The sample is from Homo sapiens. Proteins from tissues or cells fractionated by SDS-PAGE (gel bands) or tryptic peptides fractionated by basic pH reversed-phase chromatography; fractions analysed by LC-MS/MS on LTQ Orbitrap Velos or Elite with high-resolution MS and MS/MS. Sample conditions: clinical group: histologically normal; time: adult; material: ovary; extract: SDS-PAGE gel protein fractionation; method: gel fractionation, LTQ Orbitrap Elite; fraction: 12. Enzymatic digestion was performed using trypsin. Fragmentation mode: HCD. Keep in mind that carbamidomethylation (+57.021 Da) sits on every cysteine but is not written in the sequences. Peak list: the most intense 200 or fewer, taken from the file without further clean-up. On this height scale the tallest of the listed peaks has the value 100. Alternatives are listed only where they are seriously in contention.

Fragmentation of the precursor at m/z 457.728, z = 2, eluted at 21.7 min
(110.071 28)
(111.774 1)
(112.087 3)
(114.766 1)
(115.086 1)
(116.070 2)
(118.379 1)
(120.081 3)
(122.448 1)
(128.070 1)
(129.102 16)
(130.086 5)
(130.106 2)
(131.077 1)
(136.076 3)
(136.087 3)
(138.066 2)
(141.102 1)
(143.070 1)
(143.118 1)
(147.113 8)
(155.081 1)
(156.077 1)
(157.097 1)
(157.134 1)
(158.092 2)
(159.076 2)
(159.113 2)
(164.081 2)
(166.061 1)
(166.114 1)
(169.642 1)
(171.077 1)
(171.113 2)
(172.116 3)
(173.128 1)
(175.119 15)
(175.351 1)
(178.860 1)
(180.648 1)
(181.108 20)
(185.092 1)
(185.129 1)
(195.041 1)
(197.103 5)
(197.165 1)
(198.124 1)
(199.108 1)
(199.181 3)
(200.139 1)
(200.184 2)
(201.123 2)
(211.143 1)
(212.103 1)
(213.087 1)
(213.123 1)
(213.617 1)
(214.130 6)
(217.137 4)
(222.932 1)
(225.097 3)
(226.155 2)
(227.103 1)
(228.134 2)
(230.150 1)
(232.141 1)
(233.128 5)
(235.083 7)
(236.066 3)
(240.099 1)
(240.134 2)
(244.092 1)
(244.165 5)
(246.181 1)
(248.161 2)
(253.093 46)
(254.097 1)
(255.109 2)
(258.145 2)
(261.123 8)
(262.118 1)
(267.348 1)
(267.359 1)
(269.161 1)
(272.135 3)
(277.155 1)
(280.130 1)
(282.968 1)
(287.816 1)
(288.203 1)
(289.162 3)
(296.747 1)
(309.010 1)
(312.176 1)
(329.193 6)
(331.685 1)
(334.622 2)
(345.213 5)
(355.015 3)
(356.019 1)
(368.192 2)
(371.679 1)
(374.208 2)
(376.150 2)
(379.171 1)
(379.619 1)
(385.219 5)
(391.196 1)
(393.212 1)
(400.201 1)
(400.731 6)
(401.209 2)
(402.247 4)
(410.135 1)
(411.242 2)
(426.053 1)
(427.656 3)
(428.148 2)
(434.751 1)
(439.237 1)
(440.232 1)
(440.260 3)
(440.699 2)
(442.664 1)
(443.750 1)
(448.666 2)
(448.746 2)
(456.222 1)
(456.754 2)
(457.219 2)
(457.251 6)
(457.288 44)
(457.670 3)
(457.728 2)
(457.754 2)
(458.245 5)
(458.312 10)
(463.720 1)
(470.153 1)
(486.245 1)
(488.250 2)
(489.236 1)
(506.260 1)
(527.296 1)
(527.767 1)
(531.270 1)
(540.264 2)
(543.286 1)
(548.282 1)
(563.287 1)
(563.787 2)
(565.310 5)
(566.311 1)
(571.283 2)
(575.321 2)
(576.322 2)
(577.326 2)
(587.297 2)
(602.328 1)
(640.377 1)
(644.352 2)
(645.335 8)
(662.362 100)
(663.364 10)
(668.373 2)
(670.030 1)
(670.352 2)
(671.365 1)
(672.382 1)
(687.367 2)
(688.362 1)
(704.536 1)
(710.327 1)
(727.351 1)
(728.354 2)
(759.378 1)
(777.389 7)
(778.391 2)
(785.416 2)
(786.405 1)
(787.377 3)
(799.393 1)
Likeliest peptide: HDPYINR - almost certain
PTMs: none | Bond coverage: 6 of 6 | Neutral mass: 913.441 Da
Fragment assignments:
- 110.071: imm(H)
- 112.087: imm(R-NH3)
- 136.076: imm(Y)
- 158.092: y1-NH3
- 175.119: y1
- 185.092: int(DP-CO)
- 200.139: int(IN-CO)
- 213.087: int(DP)
- 225.097: a2
- 228.134: int(IN)
- 233.128: int(PY-CO)
- 235.083: b2-H2O
- 253.093: b2
- 254.097: b2 isotope
- 261.123: int(PY)
- 272.135: y2-NH3
- 277.155: int(YI)
- 289.162: y2
- 331.685: y5 2+
- 374.208: int(PYI)
- 376.150: int(DPY)
- 385.219: y3-NH3
- 391.196: int(YIN)
- 402.247: y3
- 457.728: parent 2+
- 488.250: int(PYIN)
- 489.236: int(DPYI)
- 548.282: y4-NH3
- 565.310: y4
- 566.311: y4 isotope
- 645.335: y5-NH3
- 662.362: y5
- 663.364: y5 isotope
- 759.378: y6-H2O
- 777.389: y6
- 778.391: y6 isotope